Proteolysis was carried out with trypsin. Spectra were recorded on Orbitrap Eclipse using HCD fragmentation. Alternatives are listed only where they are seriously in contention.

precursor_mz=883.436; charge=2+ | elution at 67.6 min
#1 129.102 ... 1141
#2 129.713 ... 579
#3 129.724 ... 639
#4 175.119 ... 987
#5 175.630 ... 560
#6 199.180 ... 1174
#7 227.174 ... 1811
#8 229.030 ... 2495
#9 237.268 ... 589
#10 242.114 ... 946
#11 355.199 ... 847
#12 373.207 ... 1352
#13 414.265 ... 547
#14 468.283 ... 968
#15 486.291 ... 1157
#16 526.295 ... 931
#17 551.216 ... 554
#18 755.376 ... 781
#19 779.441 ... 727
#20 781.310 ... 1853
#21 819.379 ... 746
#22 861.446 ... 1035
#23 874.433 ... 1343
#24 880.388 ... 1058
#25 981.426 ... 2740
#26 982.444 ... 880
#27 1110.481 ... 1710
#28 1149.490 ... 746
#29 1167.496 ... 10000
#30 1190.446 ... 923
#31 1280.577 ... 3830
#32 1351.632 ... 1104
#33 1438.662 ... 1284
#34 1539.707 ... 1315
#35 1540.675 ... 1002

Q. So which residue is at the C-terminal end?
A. Arginine, symbol R.

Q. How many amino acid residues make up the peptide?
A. 16 amino acid residues.

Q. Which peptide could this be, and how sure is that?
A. LLTSAIGETVTEC(+57.02)ESR
Conf.: 0.99

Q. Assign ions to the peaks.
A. 175.119 y(1), 551.216 y(4), 781.310 y(6), 880.388 y(7), 981.426 y(8), 1110.481 y(9), 1167.496 y(10), 1280.577 y(11), 1351.632 y(12), 1438.662 y(13), 1539.707 y(14), 227.174 b(2), 486.291 b(5), 1149.490 y(10)-H2O, 468.283 b(5)-H2O, 199.180 a(2), 874.433 parent-H2O++, 373.207 LTSA internal

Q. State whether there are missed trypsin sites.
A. No.

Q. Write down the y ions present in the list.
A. y1, y4, y6, y7, y8, y9, y10, y11, y12, y13 and y14.

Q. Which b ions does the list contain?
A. b2 and b5.